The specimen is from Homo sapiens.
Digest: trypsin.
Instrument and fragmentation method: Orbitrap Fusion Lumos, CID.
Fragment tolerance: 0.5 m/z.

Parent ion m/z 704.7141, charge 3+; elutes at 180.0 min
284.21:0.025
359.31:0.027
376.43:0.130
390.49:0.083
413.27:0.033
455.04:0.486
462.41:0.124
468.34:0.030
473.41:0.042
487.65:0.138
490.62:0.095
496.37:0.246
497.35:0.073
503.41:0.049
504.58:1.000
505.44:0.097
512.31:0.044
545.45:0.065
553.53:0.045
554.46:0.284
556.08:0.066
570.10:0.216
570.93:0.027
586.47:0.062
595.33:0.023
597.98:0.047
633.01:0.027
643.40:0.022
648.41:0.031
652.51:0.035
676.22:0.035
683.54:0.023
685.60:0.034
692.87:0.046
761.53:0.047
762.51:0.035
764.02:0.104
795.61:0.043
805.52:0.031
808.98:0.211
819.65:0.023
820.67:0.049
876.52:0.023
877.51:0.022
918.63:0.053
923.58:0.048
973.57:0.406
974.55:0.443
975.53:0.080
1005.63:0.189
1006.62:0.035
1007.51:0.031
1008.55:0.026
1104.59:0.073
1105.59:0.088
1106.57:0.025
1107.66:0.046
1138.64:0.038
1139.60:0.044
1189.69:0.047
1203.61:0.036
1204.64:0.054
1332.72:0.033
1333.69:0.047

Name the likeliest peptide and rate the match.
(+229.16)-IEFADLSPSPSSFEK(+229.16) [confident]

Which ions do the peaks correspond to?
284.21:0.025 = ?
359.31:0.027 = y1-NH3
376.43:0.130 = y1
390.49:0.083 = ?
413.27:0.033 = ?
455.04:0.486 = ?
462.41:0.124 = y6(2+)
468.34:0.030 = ?
473.41:0.042 = ?
487.65:0.138 = ?
490.62:0.095 = ?
496.37:0.246 = ?
497.35:0.073 = ?
503.41:0.049 = b7(2+)
504.58:1.000 = ?
505.44:0.097 = ?
512.31:0.044 = ?
545.45:0.065 = ?
553.53:0.045 = ?
554.46:0.284 = y8(2+)
556.08:0.066 = ?
570.10:0.216 = ?
570.93:0.027 = ?
586.47:0.062 = ?
595.33:0.023 = ?
597.98:0.047 = y9(2+)
633.01:0.027 = ?
643.40:0.022 = ?
648.41:0.031 = ?
652.51:0.035 = y3
676.22:0.035 = ?
683.54:0.023 = ?
685.60:0.034 = ?
692.87:0.046 = ?
761.53:0.047 = ?
762.51:0.035 = ?
764.02:0.104 = ?
795.61:0.043 = ?
805.52:0.031 = b5
808.98:0.211 = ?
819.65:0.023 = ?
820.67:0.049 = ?
876.52:0.023 = ?
877.51:0.022 = ?
918.63:0.053 = b6
923.58:0.048 = y6
973.57:0.406 = ?
974.55:0.443 = ?
975.53:0.080 = ?
1005.63:0.189 = b7
1006.62:0.035 = b7 isotope
1007.51:0.031 = ?
1008.55:0.026 = ?
1104.59:0.073 = ?
1105.59:0.088 = ?
1106.57:0.025 = ?
1107.66:0.046 = y8
1138.64:0.038 = ?
1139.60:0.044 = ?
1189.69:0.047 = b9
1203.61:0.036 = ?
1204.64:0.054 = ?
1332.72:0.033 = ?
1333.69:0.047 = ?

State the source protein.
FYVE, RhoGEF and PH domain-containing protein 6 (FGD6, Q6ZV73), residues 220 to 234.

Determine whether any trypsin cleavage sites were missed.
Zero.